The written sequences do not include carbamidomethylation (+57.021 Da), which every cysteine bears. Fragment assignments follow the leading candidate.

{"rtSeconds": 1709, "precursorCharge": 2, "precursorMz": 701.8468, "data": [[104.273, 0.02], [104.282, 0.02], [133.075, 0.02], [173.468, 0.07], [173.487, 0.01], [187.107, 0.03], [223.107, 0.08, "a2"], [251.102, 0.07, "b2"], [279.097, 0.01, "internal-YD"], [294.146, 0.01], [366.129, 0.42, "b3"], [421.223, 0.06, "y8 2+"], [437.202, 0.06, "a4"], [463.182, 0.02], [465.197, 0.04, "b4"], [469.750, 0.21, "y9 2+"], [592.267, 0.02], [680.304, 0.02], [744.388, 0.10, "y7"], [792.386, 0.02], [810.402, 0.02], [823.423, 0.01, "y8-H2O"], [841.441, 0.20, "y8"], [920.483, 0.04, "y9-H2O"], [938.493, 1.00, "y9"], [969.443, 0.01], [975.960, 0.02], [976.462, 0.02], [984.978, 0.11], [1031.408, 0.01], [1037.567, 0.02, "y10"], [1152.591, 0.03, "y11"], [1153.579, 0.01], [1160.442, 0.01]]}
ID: SYDVPPPNGESLK
Confidence in the match: 0.90
Molecular formula: C62H95N15O22; Theoretical neutral mass: 1401.6776 Da; Mass error: +1.0 ppm; Share of listed intensity explained: 83%; Backbone bonds with an ion: 5 of 12; Order not shown by the fragments: S1-Y2, P7-K13

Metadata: The sample under study is from Schizosaccharomyces japonicus. Experimental condition: material: vegetative cells; genotype: Pab2-TurboID fusion; treatment: bait: Pab2-TurboID proximity labeling; extract: streptavidin enrichment of biotinylated proteins. Cleaved with trypsin. Spectra were acquired by HCD fragmentation; the instrument was Orbitrap Fusion.